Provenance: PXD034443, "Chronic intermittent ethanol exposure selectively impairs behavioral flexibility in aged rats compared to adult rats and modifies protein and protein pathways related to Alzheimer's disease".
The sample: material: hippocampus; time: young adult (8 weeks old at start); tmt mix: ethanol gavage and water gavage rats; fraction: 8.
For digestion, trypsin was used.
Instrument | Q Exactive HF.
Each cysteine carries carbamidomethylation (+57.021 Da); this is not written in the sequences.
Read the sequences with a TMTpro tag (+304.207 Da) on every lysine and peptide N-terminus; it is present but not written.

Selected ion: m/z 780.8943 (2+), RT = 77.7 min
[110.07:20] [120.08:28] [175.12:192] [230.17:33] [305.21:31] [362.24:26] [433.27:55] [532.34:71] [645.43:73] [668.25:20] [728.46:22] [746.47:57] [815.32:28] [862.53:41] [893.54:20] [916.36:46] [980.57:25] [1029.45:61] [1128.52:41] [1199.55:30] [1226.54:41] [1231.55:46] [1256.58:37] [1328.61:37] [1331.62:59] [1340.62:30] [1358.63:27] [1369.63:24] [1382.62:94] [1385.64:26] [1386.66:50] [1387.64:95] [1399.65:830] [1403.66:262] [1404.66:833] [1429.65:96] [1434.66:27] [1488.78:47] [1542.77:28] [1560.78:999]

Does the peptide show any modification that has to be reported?
No reportable modification.

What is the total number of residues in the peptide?
Residues: 11.

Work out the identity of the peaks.
120.08  immonium F
175.12  y(1)
305.21  tag ion
362.24  b(1)
433.27  b(2)
532.34  b(3)
645.43  b(4)
668.25  y(5)
728.46  b(5)-H2O
746.47  b(5)
815.32  y(6)
893.54  b(6)
916.36  y(7)
980.57  b(7)
1029.45  y(8)
1128.52  y(9)
1199.55  y(10)
1560.78  parent

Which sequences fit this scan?
1. GAVLTFSCMDR (confidence 99%)

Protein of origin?
Syntaxin binding protein 5L (Stxbp5l, D3ZU84), residues 893 to 903.